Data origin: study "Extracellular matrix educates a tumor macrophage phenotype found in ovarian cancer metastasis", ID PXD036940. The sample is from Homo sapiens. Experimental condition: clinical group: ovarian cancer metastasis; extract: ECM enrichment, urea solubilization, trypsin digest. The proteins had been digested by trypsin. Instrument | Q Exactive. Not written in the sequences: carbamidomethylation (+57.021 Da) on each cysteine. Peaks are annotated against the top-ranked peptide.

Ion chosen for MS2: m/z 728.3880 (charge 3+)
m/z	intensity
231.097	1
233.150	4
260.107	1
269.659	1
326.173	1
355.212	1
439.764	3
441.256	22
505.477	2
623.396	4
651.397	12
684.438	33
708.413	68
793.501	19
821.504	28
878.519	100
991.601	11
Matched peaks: 233.15: y_2 | 441.26: b_5 | 269.66: b_6++ | 651.40: b_7 | 708.41: b_8 | 821.50: b_9 | 878.52: b_10 | 439.76: b_10++ | 991.60: b_11 | 623.40: a_7 | 793.50: a_9 | 231.10: int. TE | 260.11: int. MQ
Peptide candidates:
* RGGAVPIGIGIGNADITEMQTI (probable, 90%)
Mods: none
Chemical formula: C93H159N27O31S
Share of listed intensity explained: 88%
Precursor neutral mass: 2182.142 Da
Peptide ends: one end was not made by the enzyme